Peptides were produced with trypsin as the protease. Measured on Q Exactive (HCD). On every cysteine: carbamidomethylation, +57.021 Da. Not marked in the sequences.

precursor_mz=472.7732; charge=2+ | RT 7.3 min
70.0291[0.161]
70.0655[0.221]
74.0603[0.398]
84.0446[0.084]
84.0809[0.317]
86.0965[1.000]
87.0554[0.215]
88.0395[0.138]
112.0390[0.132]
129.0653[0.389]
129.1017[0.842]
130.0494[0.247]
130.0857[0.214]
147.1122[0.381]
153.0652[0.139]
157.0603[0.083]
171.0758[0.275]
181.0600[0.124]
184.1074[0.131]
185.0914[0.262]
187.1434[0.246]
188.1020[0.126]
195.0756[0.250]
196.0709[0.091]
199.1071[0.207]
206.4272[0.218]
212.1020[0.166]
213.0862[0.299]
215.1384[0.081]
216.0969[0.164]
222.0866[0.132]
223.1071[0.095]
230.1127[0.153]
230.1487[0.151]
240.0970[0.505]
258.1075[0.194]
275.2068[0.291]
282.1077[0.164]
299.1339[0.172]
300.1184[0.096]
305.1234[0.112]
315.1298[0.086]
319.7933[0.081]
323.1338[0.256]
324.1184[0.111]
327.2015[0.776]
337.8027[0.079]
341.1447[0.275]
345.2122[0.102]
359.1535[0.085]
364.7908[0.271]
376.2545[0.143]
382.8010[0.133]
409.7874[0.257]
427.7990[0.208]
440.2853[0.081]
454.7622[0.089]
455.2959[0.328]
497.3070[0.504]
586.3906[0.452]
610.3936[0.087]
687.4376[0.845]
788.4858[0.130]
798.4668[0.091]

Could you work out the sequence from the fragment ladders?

The precursor sits at m/z 472.7732 with charge 2+, so the neutral mass is 943.532 Da.

In the y series, reading runs from the C-terminus and begins at water plus a proton (19.018):
y1 147.1122: +128.0944 = K
y2 275.2068: +128.0946 = K
y3 376.2545: +101.0477 = T
y5 586.3906: +210.1361 = perhaps L/I + P (order unknown)
y6 687.4376: +101.0470 = T
y7 788.4858: +101.0482 = T
Gap between the last y ion and the whole peptide (MH+): 156.05 = N with the terminal +42.01

b series from the N-terminal end, starting value H+ (1.007):
b1 157.0603: +156.0530 = N with the terminal +42.01
b2 258.1075: +101.0472 = T
b3 359.1535: +101.0460 = T

Result: (+42.01)-NTT[210.1361 Da]TKK, incomplete where a mass is shown.

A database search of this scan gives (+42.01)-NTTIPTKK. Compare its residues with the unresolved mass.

IP accounts for the 210.1361 gap (calc. 210.137).
The peptide's calculated mass is 943.534 Da.

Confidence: highly likely
Assigned peaks: 70.0655 is Imm-P, 74.0603 is Imm-T, 84.0809 is Imm-K-NH3, 86.0965 is Imm-L/I, 87.0554 is Imm-N, 129.0653 is a1, 129.1017 is y1-H2O, 130.0857 is y1-NH3, 147.1122 is y1, 157.0603 is b1, 230.1127 is a2, 240.0970 is b2-H2O, 258.1075 is b2, 275.2068 is y2, 327.2015 is int(PTK), 341.1447 is b3-H2O, 359.1535 is b3, 376.2545 is y3, 440.2853 is int(IPTK), 455.2959 is y4-H2O, 586.3906 is y5, 687.4376 is y6, 788.4858 is y7